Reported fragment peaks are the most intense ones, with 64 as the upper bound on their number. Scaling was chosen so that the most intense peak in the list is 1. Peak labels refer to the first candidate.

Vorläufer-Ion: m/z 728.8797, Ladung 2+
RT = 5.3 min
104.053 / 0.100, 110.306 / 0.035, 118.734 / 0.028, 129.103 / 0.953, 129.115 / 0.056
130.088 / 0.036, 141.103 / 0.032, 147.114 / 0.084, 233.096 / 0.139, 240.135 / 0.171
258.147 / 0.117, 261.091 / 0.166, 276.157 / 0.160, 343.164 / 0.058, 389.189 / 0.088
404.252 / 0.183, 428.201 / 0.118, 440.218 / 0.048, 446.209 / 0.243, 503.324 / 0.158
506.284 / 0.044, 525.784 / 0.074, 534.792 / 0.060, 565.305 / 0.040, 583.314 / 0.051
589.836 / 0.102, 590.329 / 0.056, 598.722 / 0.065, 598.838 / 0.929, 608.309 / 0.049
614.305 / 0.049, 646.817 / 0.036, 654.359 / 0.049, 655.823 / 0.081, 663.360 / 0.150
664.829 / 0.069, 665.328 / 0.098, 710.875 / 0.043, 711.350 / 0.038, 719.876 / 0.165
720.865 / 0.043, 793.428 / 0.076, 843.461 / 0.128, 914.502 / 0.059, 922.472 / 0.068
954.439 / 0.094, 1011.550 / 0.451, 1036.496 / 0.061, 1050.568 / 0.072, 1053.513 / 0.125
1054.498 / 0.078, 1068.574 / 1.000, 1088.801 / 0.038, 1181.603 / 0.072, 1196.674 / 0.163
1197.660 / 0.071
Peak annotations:
1068.574,y10
129.103,y1-H2O
598.838,y11++
1011.550,y9
446.209,b4
404.252,y3
261.091,b2
719.876,precursor-H2O++
1196.674,y11
276.157,y2
503.324,y4
663.360,y12++
233.096,a2
843.461,y7
1053.513,b10
428.201,b4-H2O
258.147,y2-H2O
589.836,y11-H2O++
104.053,imm. M
954.439,b9
389.189,b3
147.114,y1
655.823,b12++
525.784,y10-H2O++
1181.603,b11
1050.568,y10-H2O
1036.496,b10-NH3
534.792,y10++
914.502,y8
590.329,y11-NH3++
583.314,internal-PEVKE
608.309,internal-PANPEV
654.359,y12-H2O++
614.305,b6
440.218,internal-NPEV
506.284,y9++
130.088,y1-NH3
646.817,b12-H2O++
First choice: MEKGPANPEVKEK
Match confidence: 0.98
Not ruled out: none
PTMs: none
Molecular formula: C62H105N17O21S
Monoisotopic mass: 1455.7392 Da
Precursor error: +3.9 ppm
Explained intensity: 86%
Bond coverage: 10 of 12
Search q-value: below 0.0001
Protein: MarR-type HTH domain (DEACI_0670, A0A8S0WW30)
Protein positions: 1-13
Precursor neutral mass: 1455.745 Da

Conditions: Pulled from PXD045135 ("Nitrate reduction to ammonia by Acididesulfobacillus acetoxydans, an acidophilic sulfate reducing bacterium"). The sample was prepared from Acididesulfobacillus acetoxydans. Experimental condition: strain: DSM 29876; material: cells; medium: anoxic basal medium with glycerol and yeast extract; time: mid-exponential phase; treatment: sulfate as electron acceptor (20 mM sulfate). Digested with trypsin. The instrument in this experiment was Orbitrap Exploris 480; ions were fragmented by HCD.